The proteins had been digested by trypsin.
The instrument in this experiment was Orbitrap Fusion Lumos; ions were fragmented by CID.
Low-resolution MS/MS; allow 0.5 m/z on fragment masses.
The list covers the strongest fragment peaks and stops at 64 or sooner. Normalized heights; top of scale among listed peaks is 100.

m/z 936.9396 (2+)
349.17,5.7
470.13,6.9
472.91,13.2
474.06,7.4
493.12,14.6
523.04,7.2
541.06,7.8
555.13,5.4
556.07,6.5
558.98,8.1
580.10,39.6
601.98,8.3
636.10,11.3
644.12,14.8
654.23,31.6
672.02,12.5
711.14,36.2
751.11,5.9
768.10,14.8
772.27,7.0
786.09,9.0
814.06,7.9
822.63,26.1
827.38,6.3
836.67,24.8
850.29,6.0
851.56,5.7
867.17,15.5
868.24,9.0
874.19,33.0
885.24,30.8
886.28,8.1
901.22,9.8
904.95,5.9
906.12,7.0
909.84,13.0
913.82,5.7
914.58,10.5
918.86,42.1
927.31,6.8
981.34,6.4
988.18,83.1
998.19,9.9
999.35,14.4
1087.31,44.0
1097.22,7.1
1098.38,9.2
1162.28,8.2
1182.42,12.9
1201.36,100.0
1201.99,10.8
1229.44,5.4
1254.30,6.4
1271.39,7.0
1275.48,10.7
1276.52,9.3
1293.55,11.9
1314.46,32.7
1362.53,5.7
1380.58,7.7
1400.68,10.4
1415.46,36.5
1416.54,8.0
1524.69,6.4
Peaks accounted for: y3 = 349.17; y5 = 493.12; y6 = 580.10; y7 = 711.14; y8 = 874.19; y9 = 988.18; y10 = 1087.31; y11 = 1201.36; y12 = 1314.46; y13 = 1415.46; y15²⁺ = 772.27; y16²⁺ = 836.67; b6 = 558.98; b9 = 885.24; b10 = 999.35; b11 = 1162.28; b12 = 1293.55; b13 = 1380.58; b15 = 1524.69; b6-H2O = 541.06; b7-H2O = 654.23; b8-H2O = 768.10; b10-H2O = 981.34; b12-H2O = 1275.48; b13-H2O = 1362.53; a7 = 644.12; b9 isotope = 886.28; b12-H2O isotope = 1276.52; y13 isotope = 1416.54
Shortlist:
1. VTEGATLNVNYMSGSSSR | 99%
Chemical formula: C76H125N23O30S
Backbone bonds with an ion: 12 of 17
Neutral mass: 1871.865 Da